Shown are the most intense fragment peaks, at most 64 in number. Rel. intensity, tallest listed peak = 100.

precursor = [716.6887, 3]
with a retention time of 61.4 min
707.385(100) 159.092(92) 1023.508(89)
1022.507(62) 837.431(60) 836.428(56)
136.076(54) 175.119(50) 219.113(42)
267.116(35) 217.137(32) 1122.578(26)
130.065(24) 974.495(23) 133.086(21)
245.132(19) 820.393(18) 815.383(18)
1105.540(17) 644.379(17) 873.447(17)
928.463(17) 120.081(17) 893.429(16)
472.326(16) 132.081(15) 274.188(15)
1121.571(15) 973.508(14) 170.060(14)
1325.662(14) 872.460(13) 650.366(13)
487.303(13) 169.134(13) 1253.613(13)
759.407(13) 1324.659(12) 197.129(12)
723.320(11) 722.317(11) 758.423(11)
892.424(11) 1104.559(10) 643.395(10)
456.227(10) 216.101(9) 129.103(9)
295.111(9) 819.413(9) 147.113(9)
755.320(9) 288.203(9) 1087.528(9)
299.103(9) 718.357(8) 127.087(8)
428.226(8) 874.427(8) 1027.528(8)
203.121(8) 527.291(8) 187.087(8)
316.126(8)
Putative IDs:
1) MLLDPMGGIVM[Oxidation]TNDGN[Deamidated]AILR	0.85
2) MLLDPMGGIVM[Oxidation]TN[Deamidated]DGNAILR	0.05
The site of the modification is ambiguous.
Mods: oxidation on M11 and deamidation on N16 | Molecular formula: C90H154N24O30S3 | Theoretical neutral mass: 2147.0425 Da | Matched intensity: 19% | Cleavages seen: 11 of 19 | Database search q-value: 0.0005 | Taxon: Homo sapiens | Order taken from the database: M1-L2, L3-G8, G15-N16, A17-I18
Ions assigned (top candidate): y1 = 175.119, a2 = 217.137, b2 = 245.132, y2 = 288.203, y8-H2O++ = 428.226, y4 = 472.326, y6 = 644.379, y7 = 759.407, b8 = 815.383, y8 = 873.447, b9 = 928.463, y9 = 974.495, b10 = 1027.528, b13-CH4SO = 1325.662

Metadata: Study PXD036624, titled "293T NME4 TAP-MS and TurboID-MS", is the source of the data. Taxonomy: Homo sapiens. The sample: strain: HEK293T; material: cells; treatment: bait: NME4. Protease for the digest: trypsin. Recorded with HCD fragmentation (instrument: Q Exactive HF).